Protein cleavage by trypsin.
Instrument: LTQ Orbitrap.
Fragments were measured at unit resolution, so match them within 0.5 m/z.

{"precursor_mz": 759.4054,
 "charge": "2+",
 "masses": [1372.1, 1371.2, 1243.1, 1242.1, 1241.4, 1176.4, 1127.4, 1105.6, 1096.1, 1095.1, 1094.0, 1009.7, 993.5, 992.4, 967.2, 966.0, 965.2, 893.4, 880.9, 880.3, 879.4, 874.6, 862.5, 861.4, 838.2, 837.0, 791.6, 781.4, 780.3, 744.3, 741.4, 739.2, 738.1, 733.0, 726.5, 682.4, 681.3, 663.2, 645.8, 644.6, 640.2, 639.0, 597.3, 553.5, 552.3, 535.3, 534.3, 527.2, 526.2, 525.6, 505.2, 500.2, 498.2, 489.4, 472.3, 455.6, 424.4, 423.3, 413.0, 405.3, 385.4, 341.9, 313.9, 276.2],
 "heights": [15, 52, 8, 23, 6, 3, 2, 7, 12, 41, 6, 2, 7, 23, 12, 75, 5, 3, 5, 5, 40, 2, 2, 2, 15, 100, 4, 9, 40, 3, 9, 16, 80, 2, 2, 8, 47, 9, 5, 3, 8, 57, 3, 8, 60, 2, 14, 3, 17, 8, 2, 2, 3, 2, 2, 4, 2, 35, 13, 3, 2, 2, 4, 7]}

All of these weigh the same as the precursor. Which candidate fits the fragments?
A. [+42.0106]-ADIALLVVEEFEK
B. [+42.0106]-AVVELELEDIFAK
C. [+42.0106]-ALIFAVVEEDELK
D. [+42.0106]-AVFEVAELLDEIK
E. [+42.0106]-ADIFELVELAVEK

The peptide is [+42.0106]-ADIALLVVEEFEK (A).

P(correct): 99%
Annotation: 276.2 is y2 | 423.3 is y3 | 552.3 is y4 | 681.3 is y5 | 780.3 is y6 | 879.4 is y7 | 992.4 is y8 | 1105.6 is y9 | 341.9 is b3 | 413.0 is b4 | 526.2 is b5 | 405.3 is y3-H2O | 534.3 is y4-H2O | 663.2 is y5-H2O | 861.4 is y7-H2O | 862.5 is y7-NH3 | 498.2 is a5 | 424.4 is y3 M+1 | 527.2 is b5 M+1 | 682.4 is y5 M+1 | 781.4 is y6 M+1 | 880.3 is y7 M+1 | 993.5 is y8 M+1